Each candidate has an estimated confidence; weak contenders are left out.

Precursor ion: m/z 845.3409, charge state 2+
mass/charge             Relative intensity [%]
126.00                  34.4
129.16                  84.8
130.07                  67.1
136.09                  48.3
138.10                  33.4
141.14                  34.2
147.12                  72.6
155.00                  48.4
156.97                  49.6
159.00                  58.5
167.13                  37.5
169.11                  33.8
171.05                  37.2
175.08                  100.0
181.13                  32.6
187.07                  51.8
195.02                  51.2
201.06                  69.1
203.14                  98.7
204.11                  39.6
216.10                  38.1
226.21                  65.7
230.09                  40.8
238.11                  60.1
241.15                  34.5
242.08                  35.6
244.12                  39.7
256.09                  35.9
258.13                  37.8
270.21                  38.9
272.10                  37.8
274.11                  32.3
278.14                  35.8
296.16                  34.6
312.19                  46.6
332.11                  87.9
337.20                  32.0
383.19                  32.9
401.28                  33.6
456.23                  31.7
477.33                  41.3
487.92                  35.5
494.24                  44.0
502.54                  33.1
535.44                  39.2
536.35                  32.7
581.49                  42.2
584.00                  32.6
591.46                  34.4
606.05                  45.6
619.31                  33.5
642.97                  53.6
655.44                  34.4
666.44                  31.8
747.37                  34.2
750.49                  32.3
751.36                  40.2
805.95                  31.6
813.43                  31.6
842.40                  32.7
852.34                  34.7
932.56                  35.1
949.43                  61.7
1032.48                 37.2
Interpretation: MAEVET[Phospho]PTGAETDMK
Probability: 0.99
Modifications: phosphorylation on T6 | Calculated mass: 1688.6675 Da | Error: -0.1 ppm | Cleavages seen: 8 of 14 | Protein match: Transmembrane protein 222 (Tmem222, Q8BVA2) | Order not shown by the fragments: M1-A2, V4-T6, G9-E11, T12-D13
Fragment assignments: 129.16 y1-H2O, 147.12 y1, 175.08 a2, 203.14 b2, 278.14 y2, 332.11 b3, 494.24 y4, 751.36 y7, 852.34 y8, 949.43 y9, 1032.48 y10-H3PO4

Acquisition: The sample was sourced from Mus musculus. The instrument used was Orbitrap Fusion Lumos. Low-resolution MS/MS; allow 0.5 m/z on fragment masses.